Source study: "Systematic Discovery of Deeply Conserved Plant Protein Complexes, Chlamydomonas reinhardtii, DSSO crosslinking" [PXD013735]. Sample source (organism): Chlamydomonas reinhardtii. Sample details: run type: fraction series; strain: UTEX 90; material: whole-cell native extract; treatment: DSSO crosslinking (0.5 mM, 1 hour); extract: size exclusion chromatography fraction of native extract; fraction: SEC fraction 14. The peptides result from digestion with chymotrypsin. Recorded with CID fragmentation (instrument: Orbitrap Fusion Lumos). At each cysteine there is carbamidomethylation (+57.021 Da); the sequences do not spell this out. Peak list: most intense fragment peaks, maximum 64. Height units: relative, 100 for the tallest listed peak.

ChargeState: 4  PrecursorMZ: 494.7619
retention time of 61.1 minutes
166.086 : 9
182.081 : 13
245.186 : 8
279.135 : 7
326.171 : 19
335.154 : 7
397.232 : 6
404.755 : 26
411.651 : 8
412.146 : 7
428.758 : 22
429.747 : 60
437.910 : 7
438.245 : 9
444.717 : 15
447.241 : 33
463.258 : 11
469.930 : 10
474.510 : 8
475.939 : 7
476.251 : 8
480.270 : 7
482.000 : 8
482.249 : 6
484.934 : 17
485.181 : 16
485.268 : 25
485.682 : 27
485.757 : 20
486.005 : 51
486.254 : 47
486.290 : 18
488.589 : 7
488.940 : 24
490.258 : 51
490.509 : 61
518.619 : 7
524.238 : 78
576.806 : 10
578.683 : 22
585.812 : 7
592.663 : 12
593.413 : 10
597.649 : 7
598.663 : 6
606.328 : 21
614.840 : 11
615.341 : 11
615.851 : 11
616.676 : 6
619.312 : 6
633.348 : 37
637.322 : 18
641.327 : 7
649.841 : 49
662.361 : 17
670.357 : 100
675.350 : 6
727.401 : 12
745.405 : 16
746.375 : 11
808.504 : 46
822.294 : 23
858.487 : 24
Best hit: SVRGQIERVADQLTKEM[+15.9949]
Reliability: 65%
Not ruled out: something unlisted, 35%
Matched peaks:
- b12++, 670.357
- y4, 524.238
- precursor-NH3++++, 490.509
- precursor-H2O++++, 490.258
- b12+++, 447.241
- b13+++ isotope, 485.268
- b11++, 606.328
- y5, 637.322
- b13+++, 484.934
- b14+++, 518.619
- y5-H2O, 619.312